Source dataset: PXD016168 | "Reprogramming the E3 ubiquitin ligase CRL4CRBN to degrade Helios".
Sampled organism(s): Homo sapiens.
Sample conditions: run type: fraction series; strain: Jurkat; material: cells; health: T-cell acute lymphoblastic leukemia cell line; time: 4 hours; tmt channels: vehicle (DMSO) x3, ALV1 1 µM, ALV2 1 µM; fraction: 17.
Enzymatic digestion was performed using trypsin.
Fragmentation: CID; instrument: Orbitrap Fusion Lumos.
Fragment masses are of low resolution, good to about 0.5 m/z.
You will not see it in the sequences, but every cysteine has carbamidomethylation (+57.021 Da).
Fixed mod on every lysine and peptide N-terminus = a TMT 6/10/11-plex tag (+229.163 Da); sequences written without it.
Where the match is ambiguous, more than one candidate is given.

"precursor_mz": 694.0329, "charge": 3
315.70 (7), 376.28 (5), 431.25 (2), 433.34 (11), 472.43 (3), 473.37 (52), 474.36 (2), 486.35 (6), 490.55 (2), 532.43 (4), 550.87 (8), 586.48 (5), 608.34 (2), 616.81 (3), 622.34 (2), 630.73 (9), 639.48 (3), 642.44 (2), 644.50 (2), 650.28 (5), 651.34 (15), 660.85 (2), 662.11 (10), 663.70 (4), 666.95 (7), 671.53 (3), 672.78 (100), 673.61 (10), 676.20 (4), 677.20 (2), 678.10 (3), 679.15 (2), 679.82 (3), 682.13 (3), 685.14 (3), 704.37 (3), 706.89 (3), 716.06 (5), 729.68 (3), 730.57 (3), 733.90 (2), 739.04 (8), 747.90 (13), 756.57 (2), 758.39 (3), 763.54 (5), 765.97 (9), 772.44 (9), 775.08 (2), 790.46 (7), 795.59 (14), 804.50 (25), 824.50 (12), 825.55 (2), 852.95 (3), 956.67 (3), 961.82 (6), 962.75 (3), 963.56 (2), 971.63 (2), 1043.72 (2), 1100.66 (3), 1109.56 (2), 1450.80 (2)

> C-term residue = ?
That is lysine (K).

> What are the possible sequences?
  REDVLEECM(+15.99)SLPK (high, 99%)

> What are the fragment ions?
y2 473.37, b11++ 804.50, b11-H2O++ 795.59, b10++ 747.90, b5-H2O 824.50, b8++ 630.73, b7++ 550.87, b3++ 315.70, b6++ 486.35, y1 376.28, y3 586.48, b12++ 852.95, b9++ 704.37, b7 1100.66, y2 M+1 474.36, b6 971.63, y7 1109.56, y10 1450.80

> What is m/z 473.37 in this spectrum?
The ion at m/z 473.37 is y2, corresponding to the last 2 residues (PK), charge 1+.

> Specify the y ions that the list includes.
y1, y2, y3, y7 and y10.

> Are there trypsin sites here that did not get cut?
Missed after R1; count 1.